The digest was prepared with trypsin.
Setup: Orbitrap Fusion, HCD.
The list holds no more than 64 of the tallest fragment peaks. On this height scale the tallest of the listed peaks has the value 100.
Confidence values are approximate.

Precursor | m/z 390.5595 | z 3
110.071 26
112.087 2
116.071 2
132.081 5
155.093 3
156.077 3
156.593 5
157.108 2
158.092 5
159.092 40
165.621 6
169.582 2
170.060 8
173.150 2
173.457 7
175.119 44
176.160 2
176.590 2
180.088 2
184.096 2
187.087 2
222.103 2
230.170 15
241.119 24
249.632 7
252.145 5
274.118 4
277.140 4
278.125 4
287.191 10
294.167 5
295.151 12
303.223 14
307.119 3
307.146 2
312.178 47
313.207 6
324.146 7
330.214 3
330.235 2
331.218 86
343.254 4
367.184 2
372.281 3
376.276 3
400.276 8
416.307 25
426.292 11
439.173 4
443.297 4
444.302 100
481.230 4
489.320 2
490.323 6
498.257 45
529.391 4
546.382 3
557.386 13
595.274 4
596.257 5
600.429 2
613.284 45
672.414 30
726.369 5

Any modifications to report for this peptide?
Yes. Modification list: a TMT 6/10/11-plex tag on the N-terminus.

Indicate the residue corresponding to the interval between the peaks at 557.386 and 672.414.
The residue matching the gap of 115.028 is aspartate (D), residue mass 115.027.

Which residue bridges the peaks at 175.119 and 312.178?
A residue mass of 137.059, that of histidine (H), matches the observed gap of 137.059.

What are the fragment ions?
175.119,y1
312.178,y2
156.593,y2++
498.257,y3
249.632,y3++
613.284,y4
307.146,y4++
726.369,y5
331.218,b1
444.302,b2
557.386,b3
672.414,b4
157.108,y1-H2O
158.092,y1-NH3
294.167,y2-H2O
295.151,y2-NH3
481.230,y3-NH3
241.119,y3-NH3++
595.274,y4-H2O
596.257,y4-NH3
426.292,b2-H2O
303.223,a1
416.307,a2
529.391,a3
324.146,int. WH
439.173,int. DWH
110.071,imm H
112.087,imm R-NH3
159.092,imm W
230.170,tag ion

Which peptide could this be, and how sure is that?
[TMT6plex]-TLIDWHR (99%)

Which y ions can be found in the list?
y1, y2, y3, y4 and y5.

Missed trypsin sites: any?
Count: 0.

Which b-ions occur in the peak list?
b1, b2, b3 and b4.